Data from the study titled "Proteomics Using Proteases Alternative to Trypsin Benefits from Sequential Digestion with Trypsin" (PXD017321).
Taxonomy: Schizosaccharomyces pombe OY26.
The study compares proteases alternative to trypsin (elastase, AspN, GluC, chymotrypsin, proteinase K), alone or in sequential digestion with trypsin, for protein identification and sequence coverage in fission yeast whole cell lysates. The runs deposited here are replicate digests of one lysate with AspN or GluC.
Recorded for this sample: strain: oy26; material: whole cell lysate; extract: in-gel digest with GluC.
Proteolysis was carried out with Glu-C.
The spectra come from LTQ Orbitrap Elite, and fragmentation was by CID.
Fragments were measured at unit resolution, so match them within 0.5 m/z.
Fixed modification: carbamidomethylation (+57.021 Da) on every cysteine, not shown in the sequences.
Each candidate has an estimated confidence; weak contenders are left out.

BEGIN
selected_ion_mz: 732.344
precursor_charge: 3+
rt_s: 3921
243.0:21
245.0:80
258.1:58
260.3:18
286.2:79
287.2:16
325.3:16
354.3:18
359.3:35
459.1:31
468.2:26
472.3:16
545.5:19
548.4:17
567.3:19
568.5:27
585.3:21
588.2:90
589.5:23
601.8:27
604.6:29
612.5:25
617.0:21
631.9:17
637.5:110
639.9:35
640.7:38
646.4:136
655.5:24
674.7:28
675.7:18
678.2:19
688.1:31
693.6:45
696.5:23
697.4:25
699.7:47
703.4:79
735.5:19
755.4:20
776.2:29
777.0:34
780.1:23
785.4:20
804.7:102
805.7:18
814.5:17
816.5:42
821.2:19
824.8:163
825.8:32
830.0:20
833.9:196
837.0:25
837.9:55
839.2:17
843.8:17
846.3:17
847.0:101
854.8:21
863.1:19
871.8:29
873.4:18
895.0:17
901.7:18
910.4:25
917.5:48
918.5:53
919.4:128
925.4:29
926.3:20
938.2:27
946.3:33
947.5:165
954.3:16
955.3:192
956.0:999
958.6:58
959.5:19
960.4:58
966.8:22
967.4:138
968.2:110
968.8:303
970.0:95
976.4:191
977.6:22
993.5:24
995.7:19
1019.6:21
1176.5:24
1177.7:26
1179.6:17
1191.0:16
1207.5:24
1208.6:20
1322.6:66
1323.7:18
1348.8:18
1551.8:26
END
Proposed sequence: unknown
Observed mass: 2194.010 Da